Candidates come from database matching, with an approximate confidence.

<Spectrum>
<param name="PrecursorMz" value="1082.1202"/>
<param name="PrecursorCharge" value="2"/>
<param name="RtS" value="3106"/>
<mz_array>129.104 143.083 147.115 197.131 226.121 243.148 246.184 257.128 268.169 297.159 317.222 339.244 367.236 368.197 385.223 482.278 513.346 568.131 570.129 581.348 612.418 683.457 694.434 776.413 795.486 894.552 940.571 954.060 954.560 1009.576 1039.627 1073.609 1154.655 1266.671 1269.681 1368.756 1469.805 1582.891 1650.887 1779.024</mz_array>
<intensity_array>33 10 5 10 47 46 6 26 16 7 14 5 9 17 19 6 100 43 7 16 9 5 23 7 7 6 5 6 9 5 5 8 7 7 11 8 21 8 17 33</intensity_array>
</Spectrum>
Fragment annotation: 147.115 y1, 246.184 y2, 317.222 y3, 513.346 y5, 612.418 y6, 683.457 y7, 1039.627 y10, 1154.655 y11, 1269.681 y12, 1368.756 y13, 1469.805 y14, 1582.891 y15, 1779.024 y17, 954.060 y18^2, 143.083 b2, 257.128 b3, 385.223 b4, 482.278 b5, 581.348 b6, 694.434 b7, 795.486 b8, 894.552 b9, 1009.576 b10, 776.413 b15^2, 1650.887 b16, 129.104 y1-H2O, 368.197 b4-NH3, 1073.609 parent-NH3^2, 197.131 int PV, 243.148 int NK, 268.169 int AVP, 367.236 int AVPV, 954.560 y18^2 iso1
Peptide candidates:
1. AANKPVITVDDVEQAVPVAVK (0.99)
Modifications: none
Formula: C96H163N25O31
Calculated monoisotopic mass: 2162.1947 Da
Precursor mass error: +14.4 ppm
Share of listed intensity explained: 81%
Neutral mass: 2162.226 Da
Order not shown by the fragments: V12-Q14, P17-V18

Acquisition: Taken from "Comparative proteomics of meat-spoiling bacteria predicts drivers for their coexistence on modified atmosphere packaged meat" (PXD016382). Recorded for this sample: material: bacterial cells; medium: meat simulation medium; time: exponential growth phase. The protein sample was treated with trypsin for digestion. Acquisition: HCD on Q Exactive HF-X.